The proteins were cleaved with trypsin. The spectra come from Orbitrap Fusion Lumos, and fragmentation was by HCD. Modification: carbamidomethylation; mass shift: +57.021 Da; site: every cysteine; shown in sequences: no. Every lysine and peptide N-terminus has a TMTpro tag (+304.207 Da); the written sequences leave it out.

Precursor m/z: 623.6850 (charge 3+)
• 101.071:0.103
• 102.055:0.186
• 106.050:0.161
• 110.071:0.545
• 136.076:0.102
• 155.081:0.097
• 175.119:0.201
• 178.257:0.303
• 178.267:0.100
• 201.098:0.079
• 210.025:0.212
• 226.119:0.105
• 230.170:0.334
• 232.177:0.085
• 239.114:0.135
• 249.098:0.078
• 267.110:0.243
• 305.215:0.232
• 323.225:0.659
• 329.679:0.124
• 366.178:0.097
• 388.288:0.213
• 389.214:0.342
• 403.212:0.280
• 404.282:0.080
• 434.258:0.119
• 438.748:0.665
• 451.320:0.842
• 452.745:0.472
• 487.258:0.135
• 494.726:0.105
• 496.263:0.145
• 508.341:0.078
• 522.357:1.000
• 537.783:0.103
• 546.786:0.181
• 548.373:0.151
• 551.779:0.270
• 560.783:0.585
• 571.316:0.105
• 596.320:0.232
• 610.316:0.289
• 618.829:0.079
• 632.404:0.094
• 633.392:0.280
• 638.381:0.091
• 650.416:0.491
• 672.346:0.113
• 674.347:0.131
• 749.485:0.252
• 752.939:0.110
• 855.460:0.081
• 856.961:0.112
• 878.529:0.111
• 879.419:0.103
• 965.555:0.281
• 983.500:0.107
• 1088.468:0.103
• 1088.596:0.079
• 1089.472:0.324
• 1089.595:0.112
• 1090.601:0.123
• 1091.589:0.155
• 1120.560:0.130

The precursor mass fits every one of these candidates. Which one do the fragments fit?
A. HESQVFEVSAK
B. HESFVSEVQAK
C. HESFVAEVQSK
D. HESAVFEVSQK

Select B (HESFVSEVQAK). Matched b and y fragment ions: 5 for A, 15 for B, 6 for C and 3 for D.

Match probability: 99%
Identified fragments: 522.357 [y2+], 451.320 [y1+], 560.783 [b7++], 110.071 [immonium H], 650.416 [y3+], 452.745 [b5++], 610.316 [b8++], 965.555 [y6+], 403.212 [b4++], 633.392 [y3-NH3+], 551.779 [b7-H2O++], 749.485 [y4+], 305.215 [whole tag], 102.055 [immonium E], 496.263 [b6++], 487.258 [b6-H2O++], 674.347 [b9++], 1120.560 [b7+], 329.679 [b3++], 878.529 [y5+], 571.316 [b2+], 101.071 [immonium Q], 632.404 [y3-H2O+]